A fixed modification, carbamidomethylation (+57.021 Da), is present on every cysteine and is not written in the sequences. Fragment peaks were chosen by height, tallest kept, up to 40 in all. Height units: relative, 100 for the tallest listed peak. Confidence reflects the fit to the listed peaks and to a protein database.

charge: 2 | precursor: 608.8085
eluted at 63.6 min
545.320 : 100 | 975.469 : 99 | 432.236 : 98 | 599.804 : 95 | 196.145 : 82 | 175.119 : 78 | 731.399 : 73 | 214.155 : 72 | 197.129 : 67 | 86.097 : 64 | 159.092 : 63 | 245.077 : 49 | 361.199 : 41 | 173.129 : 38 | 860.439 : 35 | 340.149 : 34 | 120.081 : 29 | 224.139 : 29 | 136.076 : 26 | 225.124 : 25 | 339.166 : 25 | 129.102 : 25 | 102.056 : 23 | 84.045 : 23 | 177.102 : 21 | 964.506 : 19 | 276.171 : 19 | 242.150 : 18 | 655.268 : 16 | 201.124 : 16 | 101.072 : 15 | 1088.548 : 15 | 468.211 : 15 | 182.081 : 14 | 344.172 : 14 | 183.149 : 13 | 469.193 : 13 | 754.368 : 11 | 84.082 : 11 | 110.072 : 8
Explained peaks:
175.12 → y1 +R
361.20 → y2 +W
432.24 → y3 +A
545.32 → y4 +L
731.40 → y5 +W
860.44 → y6 +E
975.47 → y7 +D
1088.55 → y8 +L
242.15 → b2 +QL
344.17 → y2-NH3
224.14 → b2-H2O
225.12 → b2-NH3
339.17 → b3-H2O
340.15 → b3-NH3
468.21 → b4-H2O
469.19 → b4-NH3
655.27 → b5-NH3
101.07 → a1
214.16 → a2
599.80 → prec-H2O++
245.08 → int DE
84.05 → imm(E-H2O)
86.10 → imm(L/I)
102.06 → imm(E)
159.09 → imm(W)
Proposed peptide: QLDEWLAWR
ID confidence: confident
Monoisotopic mass: 1215.6037 Da; Precursor mass error: -1.0 ppm; Matched intensity: 74%; Backbone bonds with an ion: 8 of 8; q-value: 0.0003; Organism: Verticillium dahliae; Precursor neutral mass: 1215.602 Da

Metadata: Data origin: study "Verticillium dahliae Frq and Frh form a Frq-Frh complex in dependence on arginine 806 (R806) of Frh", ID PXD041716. Sampled organism(s): Verticillium dahliae JR2. Recorded for this sample: strain: JR2; material: mycelium; medium: simulated xylem medium (liquid); time: 2 days. The digest was prepared with trypsin. Data were collected with HCD fragmentation on Q Exactive HF.